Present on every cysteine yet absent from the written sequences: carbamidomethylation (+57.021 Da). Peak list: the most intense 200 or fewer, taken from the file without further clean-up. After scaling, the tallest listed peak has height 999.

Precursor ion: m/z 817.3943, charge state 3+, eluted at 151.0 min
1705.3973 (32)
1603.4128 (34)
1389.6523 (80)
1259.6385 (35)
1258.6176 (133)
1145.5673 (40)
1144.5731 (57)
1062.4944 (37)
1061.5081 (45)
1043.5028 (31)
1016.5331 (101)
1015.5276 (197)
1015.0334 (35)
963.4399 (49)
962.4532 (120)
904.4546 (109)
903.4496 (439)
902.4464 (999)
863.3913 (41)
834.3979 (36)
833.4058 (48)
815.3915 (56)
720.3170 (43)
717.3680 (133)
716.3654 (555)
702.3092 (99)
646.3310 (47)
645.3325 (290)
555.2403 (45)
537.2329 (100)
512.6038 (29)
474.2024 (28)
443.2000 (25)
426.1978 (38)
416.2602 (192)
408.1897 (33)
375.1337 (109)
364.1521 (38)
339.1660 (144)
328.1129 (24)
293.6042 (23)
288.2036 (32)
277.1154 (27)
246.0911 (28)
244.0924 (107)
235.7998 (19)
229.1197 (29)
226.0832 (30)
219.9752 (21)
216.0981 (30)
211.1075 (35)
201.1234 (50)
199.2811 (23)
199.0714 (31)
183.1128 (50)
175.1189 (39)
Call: EVQSEFIEVMNEIWANDQIR (near certain, 99%)
Modified residues: none
Calculated mass: 2449.1584 Da
Explained intensity: 87%
Bonds covered: 14 of 19
Protein match: Trifunctional enzyme subunit alpha, mitochondrial (Hadha, Q8BMS1)
Protein positions: 67-86
Species: Mus musculus
Measured neutral mass: 2449.161 Da
Order not shown by the fragments: E1-V2, Q3-F6, N16-D17
Identified fragments:
y1: 175.1189
a2: 201.1234
b2-18: 211.1075
int QS: 216.0981
int NE-18: 226.0832
b2: 229.1197
int NE: 244.0924
int MN: 246.0911
int EF: 277.1154
y2: 288.2036
b3-18: 339.1660
int SEF: 364.1521
int MNE: 375.1337
y3: 416.2602
b4-18: 426.1978
int EVMN: 474.2024
b5-18: 555.2403
y5: 645.3325
y5 iso1: 646.3310
b6-18: 702.3092
y6: 716.3654
y6 iso1: 717.3680
b6: 720.3170
b7-18: 815.3915
b7: 833.4058
y7: 902.4464
y7 iso1: 903.4496
y7 iso2: 904.4546
b8: 962.4532
y8: 1015.5276
y8 iso1: 1016.5331
b9-18: 1043.5028
b9: 1061.5081
y9: 1144.5731
y9 iso1: 1145.5673
y10: 1258.6176
y11: 1389.6523

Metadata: The sample under study is from Mus musculus. Sample details: strain: LLCsr; tumor type: lung cancer; extract: membrane-enriched fraction. Protein cleavage by trypsin. Spectra were acquired by HCD fragmentation; the instrument was Q Exactive.